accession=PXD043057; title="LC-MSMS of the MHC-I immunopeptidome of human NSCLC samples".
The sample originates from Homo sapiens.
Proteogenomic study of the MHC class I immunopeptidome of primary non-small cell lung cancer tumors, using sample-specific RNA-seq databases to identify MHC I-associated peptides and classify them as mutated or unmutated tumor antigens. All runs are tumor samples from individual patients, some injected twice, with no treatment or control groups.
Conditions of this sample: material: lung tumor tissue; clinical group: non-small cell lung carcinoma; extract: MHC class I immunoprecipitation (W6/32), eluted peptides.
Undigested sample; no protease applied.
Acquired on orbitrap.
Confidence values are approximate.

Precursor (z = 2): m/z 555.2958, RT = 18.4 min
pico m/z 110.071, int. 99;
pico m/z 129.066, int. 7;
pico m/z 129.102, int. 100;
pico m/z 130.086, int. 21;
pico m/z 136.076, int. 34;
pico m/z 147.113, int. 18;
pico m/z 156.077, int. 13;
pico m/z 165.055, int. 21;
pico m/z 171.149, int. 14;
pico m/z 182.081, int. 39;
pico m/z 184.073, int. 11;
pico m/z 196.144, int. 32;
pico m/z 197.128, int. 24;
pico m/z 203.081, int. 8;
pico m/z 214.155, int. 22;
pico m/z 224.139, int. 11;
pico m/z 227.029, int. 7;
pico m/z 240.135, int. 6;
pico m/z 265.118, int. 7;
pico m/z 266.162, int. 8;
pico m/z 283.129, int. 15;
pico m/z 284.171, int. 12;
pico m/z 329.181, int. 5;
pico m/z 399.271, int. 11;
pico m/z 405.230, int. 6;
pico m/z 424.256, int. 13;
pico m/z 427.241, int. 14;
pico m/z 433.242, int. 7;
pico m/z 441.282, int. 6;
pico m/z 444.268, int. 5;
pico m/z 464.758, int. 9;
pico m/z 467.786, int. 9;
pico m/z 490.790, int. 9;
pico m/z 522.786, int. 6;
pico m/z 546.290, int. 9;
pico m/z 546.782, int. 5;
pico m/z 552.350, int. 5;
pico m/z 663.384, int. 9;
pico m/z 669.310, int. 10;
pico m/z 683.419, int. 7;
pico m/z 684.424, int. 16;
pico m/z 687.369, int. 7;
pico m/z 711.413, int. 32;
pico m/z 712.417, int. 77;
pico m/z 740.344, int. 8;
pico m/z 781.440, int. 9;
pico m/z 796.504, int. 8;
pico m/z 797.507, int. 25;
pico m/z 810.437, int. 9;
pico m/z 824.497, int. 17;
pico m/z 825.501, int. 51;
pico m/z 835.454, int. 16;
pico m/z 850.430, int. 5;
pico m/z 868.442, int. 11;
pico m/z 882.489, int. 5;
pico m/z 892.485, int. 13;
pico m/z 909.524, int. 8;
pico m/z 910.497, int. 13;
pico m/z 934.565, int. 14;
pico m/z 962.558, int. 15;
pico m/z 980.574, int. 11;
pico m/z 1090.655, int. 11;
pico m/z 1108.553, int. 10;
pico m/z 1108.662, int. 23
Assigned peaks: y1+ +Y = 182.081; y2+ +T = 283.129; y5+ +KEE = 669.310; y6+ +A = 740.344; y7+ +K = 868.442; b4+ = 441.282; b8++ = 464.758; y2-H2O+ = 265.118; y7-H2O+ = 850.430; b2-H2O+ = 224.139; b4-NH3+ = 424.256; b5-NH3+ = 552.350; b7-NH3+ = 810.437; b7-H2O++ = 405.230; b8-H2O+ = 910.497; a2+ = 214.155; p-H2O++ = 546.290; p-NH3++ = 546.782; int AKE = 329.181; immonium Y = 136.076
Best hit: QLKAKEETY - very high, 99%
Formula: C49H80N12O17
Theoretical neutral mass: 1108.5764 Da
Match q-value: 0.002
Protein's organism: Homo sapiens
Observed mass: 1108.577 Da
Residues the ladder does not order: Q1-L2, K5-E7